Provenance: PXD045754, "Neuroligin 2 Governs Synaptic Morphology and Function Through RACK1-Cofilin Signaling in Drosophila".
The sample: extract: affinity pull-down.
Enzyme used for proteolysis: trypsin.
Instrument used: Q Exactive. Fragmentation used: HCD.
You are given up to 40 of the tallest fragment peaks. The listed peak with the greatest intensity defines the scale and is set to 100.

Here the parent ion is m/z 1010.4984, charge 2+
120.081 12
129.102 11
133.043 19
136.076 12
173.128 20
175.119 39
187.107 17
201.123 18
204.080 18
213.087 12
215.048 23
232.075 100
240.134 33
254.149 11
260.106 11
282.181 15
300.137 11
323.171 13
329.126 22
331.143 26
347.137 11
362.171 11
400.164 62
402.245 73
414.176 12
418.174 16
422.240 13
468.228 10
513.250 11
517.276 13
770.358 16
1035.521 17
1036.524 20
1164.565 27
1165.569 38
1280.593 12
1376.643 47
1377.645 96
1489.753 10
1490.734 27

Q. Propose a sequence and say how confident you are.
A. AC(cam)VSILPDEGTFNVDNIR
Estimated confidence: 99%
Lower-ranked matches: none found

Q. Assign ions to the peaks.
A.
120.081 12 imm(F)
129.102 11 n/a
133.043 19 imm(C(cam))
136.076 12 n/a
173.128 20 internal-SI-CO
175.119 39 y1
187.107 17 internal-VS
201.123 18 internal-SI
204.080 18 a2
213.087 12 internal-PD
215.048 23 n/a
232.075 100 b2
240.134 33 n/a
254.149 11 n/a
260.106 11 internal-C(cam)V
282.181 15 n/a
300.137 11 n/a
323.171 13 n/a
329.126 22 internal-C(cam)VS-H2O
331.143 26 b3
347.137 11 internal-C(cam)VS
362.171 11 n/a
400.164 62 b4-H2O
402.245 73 y3
414.176 12 n/a
418.174 16 b4
422.240 13 n/a
468.228 10 n/a
513.250 11 b5-H2O
517.276 13 y4
770.358 16 n/a
1035.521 17 y9
1036.524 20 y9 M+1
1164.565 27 y10
1165.569 38 y10 M+1
1280.593 12 n/a
1376.643 47 y12
1377.645 96 n/a
1489.753 10 n/a
1490.734 27 n/a